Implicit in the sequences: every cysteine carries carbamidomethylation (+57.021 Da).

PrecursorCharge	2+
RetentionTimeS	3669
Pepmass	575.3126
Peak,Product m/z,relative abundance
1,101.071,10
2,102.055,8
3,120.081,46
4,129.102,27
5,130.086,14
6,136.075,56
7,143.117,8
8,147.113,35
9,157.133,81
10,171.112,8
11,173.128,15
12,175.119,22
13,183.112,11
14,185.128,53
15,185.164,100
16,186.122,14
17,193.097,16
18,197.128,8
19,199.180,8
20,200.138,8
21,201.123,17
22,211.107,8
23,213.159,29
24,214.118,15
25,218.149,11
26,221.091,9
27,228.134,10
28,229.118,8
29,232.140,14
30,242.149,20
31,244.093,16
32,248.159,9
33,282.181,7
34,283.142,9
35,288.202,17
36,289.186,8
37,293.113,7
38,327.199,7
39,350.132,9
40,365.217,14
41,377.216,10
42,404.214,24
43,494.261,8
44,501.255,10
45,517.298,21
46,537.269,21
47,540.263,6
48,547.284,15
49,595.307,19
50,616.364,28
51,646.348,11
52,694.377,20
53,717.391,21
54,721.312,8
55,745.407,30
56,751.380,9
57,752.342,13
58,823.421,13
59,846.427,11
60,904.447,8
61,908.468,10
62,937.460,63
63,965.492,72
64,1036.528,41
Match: LAGYEVIDAAK
Confidence: high
Modifications: none; Calculated monoisotopic mass: 1148.6077 Da; Error: +2.5 ppm; Cleavages seen: 10 of 10; Precursor neutral mass: 1148.611 Da
Interpreted peaks:
| m/z | ion |
|---|---|
| 102.06 | imm. E |
| 129.10 | y1-H2O |
| 130.09 | y1-NH3 |
| 136.08 | imm. Y |
| 147.11 | y1 |
| 157.13 | a2 |
| 185.13 | b2 |
| 185.16 | int VI-CO |
| 193.10 | int GY-CO |
| 200.14 | y2-H2O |
| 201.12 | y2-NH3 |
| 211.11 | int EV-H2O |
| 213.16 | int VI |
| 218.15 | y2 |
| 221.09 | int GY |
| 229.12 | int EV |
| 242.15 | b3 |
| 289.19 | y3 |
| 293.11 | int YE |
| 350.13 | int GYE |
| 404.21 | y4 |
| 517.30 | y5 |
| 616.36 | y6 |
| 745.41 | y7 |
| 908.47 | y8 |
| 965.49 | y9 |
| 1036.53 | y10 |

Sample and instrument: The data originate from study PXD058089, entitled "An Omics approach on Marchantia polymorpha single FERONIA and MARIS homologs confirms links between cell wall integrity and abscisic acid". The sample was prepared from Marchantia polymorpha. Proteins were subjected to digestion with trypsin. Instrument = Q Exactive Plus; fragmentation = HCD.